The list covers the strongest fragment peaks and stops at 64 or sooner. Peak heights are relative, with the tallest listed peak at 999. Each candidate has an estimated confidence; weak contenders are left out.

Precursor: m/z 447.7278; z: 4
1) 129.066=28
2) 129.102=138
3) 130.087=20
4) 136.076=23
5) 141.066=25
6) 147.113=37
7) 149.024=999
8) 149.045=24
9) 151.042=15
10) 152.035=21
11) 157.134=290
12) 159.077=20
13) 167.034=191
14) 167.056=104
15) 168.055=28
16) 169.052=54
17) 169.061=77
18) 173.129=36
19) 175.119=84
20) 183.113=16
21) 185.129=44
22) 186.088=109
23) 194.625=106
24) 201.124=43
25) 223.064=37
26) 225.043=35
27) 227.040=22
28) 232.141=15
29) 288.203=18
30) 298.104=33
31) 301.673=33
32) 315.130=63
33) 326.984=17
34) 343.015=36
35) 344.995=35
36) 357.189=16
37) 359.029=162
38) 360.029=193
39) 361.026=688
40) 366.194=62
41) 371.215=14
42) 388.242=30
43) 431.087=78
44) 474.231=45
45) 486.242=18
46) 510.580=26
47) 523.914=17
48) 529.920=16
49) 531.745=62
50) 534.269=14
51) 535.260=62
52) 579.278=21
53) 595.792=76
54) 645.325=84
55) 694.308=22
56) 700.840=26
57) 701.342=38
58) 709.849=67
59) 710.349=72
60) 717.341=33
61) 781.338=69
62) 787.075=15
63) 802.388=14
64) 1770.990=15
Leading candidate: ALGQEVKDTDEVDGRR
Match confidence: 0.99
Calculated mass: 1786.8810 Da
Intensity explained: 26%
Backbone bonds with an ion: 10 of 15
Precursor neutral mass: 1786.882 Da
Peak assignments: 130.09 [y3 3+], 157.13 [a2], 175.12 [y1], 185.13 [b2], 194.63 [y3 2+], 301.67 [y5 2+], 315.13 [internal GQE], 357.19 [y6-H2O 2+], 366.19 [y6 2+], 371.22 [y3-NH3], 388.24 [y3], 474.23 [y8 2+], 486.24 [y4-NH3], 531.75 [y9 2+], 535.26 [y14 3+], 595.79 [y10 2+], 645.33 [y11 2+], 709.85 [y12 2+], 710.35 [y12 2+ 13C], 802.39 [y14 2+]

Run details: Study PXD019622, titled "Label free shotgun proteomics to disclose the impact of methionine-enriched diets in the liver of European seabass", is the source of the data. Sample source (organism): Dicentrarchus labrax. European seabass juveniles were fed plant-based diets with four dietary methionine levels (0.77%, 1%, 1.36% and 1.66% w/w; 1% is the reference diet) for 85 days in triplicate tanks. Liver proteomes of three fish per tank (nine per diet) were compared by label-free shotgun proteomics to assess the hepatic response to methionine supplementation. Proteolytic enzyme: trypsin. Tandem mass spectra were obtained on Q Exactive.